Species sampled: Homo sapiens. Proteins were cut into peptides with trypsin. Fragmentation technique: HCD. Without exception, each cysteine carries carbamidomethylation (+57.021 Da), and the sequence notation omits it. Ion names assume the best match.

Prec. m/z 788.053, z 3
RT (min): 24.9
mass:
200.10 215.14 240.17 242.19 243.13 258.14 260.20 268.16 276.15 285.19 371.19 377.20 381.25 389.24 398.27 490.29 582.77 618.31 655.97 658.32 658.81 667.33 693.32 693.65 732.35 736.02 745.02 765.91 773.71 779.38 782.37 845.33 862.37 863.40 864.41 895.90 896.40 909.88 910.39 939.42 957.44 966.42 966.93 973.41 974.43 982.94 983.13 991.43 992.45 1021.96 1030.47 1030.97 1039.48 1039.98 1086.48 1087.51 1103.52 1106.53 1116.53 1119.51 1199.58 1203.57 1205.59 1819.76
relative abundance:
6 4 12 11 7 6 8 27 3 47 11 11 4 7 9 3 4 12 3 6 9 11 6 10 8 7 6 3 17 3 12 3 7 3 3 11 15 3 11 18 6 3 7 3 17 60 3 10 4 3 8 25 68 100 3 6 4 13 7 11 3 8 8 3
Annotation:
  215.14 int(EI-CO)
  242.19 y2-H2O
  243.13 int(EI)
  258.14 int(KE)
  260.20 y2
  268.16 b2-NH3
  285.19 b2
  381.25 b3-NH3
  389.24 y3
  398.27 b3
  618.31 y5
  693.32 y18(3+)
  693.65 y18(3+) iso1
  736.02 y19(3+)
  782.37 prec-NH3(3+)
  862.37 y7
  864.41 b15-NH3(2+)
  895.90 y15(2+)
  896.40 y15(2+) iso1
  939.42 y16(2+)
  973.41 y8-H2O
  974.43 y17-NH3(2+)
  982.94 y17(2+)
  991.43 y8
  1030.47 y18-H2O(2+)
  1030.97 y18-NH3(2+)
  1039.48 y18(2+)
  1039.98 y18(2+) iso1
  1103.52 y19(2+)
  1119.51 y9
Candidate peptides:
- [Carbamyl]-LKLSSGNEENKKEEDNDEIK - 0.99
Calculated monoisotopic mass: 2361.1296 Da; Bond coverage: 11 of 19; From protein: Cysteine and histidine-rich domain-containing protein 1 (CHORDC1, Q9UHD1); Location: 133-152; Organism: Homo sapiens; Precursor neutral mass: 2361.137 Da; Order taken from the database: G6-K11, E14-D15, N16-D17, I19-K20